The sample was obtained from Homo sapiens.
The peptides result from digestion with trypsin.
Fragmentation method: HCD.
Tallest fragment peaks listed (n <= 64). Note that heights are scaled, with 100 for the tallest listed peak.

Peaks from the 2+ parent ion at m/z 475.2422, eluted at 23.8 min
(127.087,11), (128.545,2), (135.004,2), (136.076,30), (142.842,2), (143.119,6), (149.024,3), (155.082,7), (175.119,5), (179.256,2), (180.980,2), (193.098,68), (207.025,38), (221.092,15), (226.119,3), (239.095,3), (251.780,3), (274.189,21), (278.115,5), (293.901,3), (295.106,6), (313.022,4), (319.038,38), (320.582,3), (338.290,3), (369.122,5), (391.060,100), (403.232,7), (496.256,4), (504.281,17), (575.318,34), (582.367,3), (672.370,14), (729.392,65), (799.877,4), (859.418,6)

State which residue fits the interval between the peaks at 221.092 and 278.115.
Taking the difference yields 57.023, in agreement with glycine (G), residue mass 57.021.

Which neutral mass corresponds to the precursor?
(m/z − 1.00728) × 2 = 948.470 Da.

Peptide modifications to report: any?
Yep: deamidation on Q7.

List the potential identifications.
GYGPATQ(+0.98)VR, near certain, 99%

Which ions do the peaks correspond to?
y1 +R 175.119
y2 +V 274.189
y3 +Q(+0.98) 403.232
y4 +T 504.281
y5 +A 575.318
y6 +P 672.370
y7 +G 729.392
b2 +GY 221.092
b3 +G 278.115
a2 193.098
internal GP-CO 127.087
internal GP 155.082
internal GPA 226.119
imm Y 136.076

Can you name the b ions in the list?
b2 and b3.

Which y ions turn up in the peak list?
y1, y2, y3, y4, y5, y6 and y7.

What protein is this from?
Host cell factor 1 (HCFC1, P51610), residues 1990 to 1998 (not unique: other genes encoding it, 1).

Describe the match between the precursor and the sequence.
Calculation gives m/z 475.2405, hence an error of +3.5 ppm.